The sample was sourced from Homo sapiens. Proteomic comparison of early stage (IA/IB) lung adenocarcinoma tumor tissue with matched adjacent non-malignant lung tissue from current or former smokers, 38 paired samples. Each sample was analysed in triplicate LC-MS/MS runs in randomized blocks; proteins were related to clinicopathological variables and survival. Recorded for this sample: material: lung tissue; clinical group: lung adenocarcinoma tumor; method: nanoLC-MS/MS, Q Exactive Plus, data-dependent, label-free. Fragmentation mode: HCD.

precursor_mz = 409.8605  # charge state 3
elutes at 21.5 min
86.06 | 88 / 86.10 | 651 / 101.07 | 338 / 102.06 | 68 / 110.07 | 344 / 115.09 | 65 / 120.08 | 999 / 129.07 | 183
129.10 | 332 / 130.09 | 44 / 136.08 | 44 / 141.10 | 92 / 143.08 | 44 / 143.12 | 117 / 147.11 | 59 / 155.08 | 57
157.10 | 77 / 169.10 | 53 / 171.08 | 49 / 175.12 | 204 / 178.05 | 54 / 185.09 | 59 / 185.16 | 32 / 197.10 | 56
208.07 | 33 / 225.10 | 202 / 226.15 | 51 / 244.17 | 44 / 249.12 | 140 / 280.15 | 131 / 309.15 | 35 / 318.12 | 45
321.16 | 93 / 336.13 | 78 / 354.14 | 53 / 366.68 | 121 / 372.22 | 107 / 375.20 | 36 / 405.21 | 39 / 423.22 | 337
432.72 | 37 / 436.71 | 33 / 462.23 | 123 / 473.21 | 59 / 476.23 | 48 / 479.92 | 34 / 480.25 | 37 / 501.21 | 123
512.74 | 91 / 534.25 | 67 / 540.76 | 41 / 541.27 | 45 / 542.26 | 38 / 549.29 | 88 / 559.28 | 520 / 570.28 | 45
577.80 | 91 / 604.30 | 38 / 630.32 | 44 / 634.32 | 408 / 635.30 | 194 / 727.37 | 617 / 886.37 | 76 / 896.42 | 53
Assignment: FESHPAPSAER
ID confidence: 99%
Mods: none
Monoisotopic mass: 1226.5680 Da
Matched intensity: 50%
Cleavages seen: 9 of 10
Taxon: Homo sapiens
Measured neutral mass: 1226.560 Da
Assignments:
m/z 120.08: F immonium
m/z 727.37: y7
m/z 559.28: y5
m/z 110.07: H immonium
m/z 175.12: y1
m/z 225.10: int SH
m/z 249.12: a2
m/z 280.15: y5^2
m/z 462.23: y4
m/z 501.21: b4
m/z 141.10: int PA-CO
m/z 336.13: int ESH-H2O
m/z 157.10: int PS-CO
m/z 102.06: E immonium
m/z 473.21: a4
m/z 185.09: int PS
m/z 197.10: int SH-CO
m/z 169.10: int PA
m/z 354.14: int ESH
m/z 476.23: y9^2
m/z 541.27: y5-H2O
m/z 630.32: y6
m/z 540.76: y10^2
m/z 542.26: y5-NH3
m/z 432.72: y8^2
m/z 375.20: y3